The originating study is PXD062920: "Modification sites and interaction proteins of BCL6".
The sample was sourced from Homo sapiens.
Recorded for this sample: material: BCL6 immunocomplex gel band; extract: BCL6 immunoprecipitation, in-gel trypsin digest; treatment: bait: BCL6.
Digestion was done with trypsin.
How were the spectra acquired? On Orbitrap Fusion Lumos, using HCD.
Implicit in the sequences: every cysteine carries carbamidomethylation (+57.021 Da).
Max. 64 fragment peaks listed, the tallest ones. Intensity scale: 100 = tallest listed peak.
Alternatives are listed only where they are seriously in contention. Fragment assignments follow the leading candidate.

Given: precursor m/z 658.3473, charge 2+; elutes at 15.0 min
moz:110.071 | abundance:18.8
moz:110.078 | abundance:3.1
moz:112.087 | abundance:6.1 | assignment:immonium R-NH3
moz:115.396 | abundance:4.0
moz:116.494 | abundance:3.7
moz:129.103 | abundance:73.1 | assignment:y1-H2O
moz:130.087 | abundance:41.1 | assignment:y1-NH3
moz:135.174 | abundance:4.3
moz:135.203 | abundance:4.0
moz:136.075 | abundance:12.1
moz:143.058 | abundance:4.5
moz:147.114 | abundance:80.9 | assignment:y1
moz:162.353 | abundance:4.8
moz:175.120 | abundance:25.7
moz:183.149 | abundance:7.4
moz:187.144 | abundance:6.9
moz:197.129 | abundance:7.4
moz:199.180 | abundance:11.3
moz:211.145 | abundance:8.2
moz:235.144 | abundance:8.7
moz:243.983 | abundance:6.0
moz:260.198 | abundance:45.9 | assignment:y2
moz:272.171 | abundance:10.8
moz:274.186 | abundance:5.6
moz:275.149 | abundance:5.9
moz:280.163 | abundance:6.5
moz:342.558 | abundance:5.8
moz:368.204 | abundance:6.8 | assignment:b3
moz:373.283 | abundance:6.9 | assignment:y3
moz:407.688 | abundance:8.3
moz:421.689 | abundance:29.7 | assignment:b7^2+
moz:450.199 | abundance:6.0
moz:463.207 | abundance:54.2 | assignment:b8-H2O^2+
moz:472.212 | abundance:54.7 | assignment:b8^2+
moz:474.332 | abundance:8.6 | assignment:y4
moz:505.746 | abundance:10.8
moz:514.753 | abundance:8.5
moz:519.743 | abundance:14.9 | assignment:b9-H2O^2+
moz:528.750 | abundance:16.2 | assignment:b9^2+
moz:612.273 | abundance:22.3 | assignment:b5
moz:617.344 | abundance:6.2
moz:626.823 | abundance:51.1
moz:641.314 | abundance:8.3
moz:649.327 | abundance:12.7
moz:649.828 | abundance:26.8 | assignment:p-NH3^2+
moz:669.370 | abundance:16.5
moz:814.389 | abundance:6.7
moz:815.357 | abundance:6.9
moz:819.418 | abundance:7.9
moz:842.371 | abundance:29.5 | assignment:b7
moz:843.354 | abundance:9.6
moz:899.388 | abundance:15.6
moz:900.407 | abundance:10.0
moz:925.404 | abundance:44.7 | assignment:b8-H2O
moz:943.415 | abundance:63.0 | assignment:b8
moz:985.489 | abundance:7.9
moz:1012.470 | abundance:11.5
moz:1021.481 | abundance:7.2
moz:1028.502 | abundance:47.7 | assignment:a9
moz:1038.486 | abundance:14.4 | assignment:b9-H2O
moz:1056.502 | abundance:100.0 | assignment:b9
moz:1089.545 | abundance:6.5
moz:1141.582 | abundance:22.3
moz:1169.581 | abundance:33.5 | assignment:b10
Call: PNREDTETLIK 99%
Modified residues: none
Explained intensity: 66%
Backbone bonds with an ion: 6 of 10
Organism: Homo sapiens
Order taken from the database: P1-R3, E4-D5, T6-E7